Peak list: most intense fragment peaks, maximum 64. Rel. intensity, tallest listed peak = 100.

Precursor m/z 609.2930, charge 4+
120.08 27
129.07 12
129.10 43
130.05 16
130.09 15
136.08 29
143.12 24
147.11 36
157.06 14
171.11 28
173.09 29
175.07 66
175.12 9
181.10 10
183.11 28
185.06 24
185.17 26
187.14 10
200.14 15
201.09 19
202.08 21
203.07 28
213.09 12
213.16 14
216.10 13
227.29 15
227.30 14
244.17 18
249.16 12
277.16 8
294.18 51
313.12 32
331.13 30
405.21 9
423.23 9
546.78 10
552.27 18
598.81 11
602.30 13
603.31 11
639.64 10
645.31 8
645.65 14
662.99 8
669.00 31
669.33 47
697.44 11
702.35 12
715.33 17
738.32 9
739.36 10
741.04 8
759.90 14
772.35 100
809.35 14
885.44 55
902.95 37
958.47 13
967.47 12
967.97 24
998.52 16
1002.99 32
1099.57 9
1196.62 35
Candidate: DSQVAEGNDHGKPTLLGYEEFK
ID confidence: very strong, 99%
Modified residues: none | Chemical formula: C106H160N28O38 | Calculated mass: 2433.1448 Da | Precursor error: -0.8 ppm | Backbone bonds with an ion: 16 of 21 | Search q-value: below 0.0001 | Order taken from the database: D1-S2, G7-D9, H10-K12
Identified fragments: 147.11 y1 +K | 294.18 y2 +F | 423.23 y3 +E | 552.27 y4 +E | 715.33 y5 +Y | 772.35 y6 +G | 885.44 y7 +L | 998.52 y8 +L | 1099.57 y9 +T | 1196.62 y10 +P | 598.81 y10^2+ | 759.90 y13^2+ +HGK | 902.95 y16^2+ +GND | 602.30 y16^3+ | 967.47 y17^2+ +E | 645.31 y17^3+ | 1002.99 y18^2+ +A | 669.00 y18^3+ | 203.07 b2 +DS | 331.13 b3 +Q | 129.10 y1-H2O | 130.09 y1-NH3 | 277.16 y2-NH3 | 405.21 y3-H2O | 958.47 y17-H2O^2+ | 185.06 b2-H2O | 313.12 b3-H2O | 175.07 a2 | 143.12 internal VA-CO | 171.11 internal VA | 173.09 internal AE-CO | 201.09 internal AE | 216.10 internal SQ | 120.08 F immonium | 136.08 Y immonium | 645.65 y17^3+ isotope | 669.33 y18^3+ isotope | 967.97 y17^2+ isotope

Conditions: The sample was obtained from Arabidopsis thaliana. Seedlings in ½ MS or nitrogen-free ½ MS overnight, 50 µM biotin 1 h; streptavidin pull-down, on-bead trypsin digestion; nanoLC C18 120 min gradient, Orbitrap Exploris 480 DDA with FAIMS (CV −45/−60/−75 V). The protease used was trypsin. Tandem mass spectra were obtained on Orbitrap Exploris 480 by means of HCD fragmentation.